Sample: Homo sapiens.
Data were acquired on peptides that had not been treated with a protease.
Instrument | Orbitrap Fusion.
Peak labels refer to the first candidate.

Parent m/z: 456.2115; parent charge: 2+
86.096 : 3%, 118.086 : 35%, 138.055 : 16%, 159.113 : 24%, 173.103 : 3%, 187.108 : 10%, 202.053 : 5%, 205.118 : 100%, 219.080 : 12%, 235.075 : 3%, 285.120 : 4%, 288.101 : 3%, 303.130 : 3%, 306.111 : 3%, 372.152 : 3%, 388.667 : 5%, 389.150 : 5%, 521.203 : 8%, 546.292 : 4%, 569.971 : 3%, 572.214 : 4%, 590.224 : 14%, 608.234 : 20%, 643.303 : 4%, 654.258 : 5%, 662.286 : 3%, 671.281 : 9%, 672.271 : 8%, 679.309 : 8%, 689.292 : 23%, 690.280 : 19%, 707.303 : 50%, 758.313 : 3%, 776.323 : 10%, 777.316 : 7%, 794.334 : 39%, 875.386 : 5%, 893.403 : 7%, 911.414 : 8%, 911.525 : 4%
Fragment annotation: 118.086 (y1 +V), 205.118 (y2 +S), 219.080 (b2 +AM(+15.99)), 306.111 (b3 +S), 521.203 (b5 +TN), 608.234 (b6 +S), 707.303 (b7 +V), 794.334 (b8 +S), 187.108 (y2-H2O), 288.101 (b3-H2O), 389.150 (b4-H2O), 590.224 (b6-H2O), 643.303 (b7-CH4SO), 689.292 (b7-H2O), 690.280 (b7-NH3), 776.323 (b8-H2O), 679.309 (a7), 911.414 (prec), 235.075 (int(M(+15.99)S)), 285.120 (int(STN-H2O)), 303.130 (int(STN))
Top candidate: AM(+15.99)STNSVSV
How sure: very strong, 99%
Mods: oxidation on M2 | Error: +2.0 ppm | Explained intensity: 76% | Cleavages seen: 6 of 8 | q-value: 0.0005 | Protein: PR domain zinc finger protein 4 (PRDM4, Q9UKN5) | Location: 293-301 | Species: Homo sapiens | Precursor neutral mass: 910.408 Da | Order not fixed by the main ion series: A1-M2, T4-N5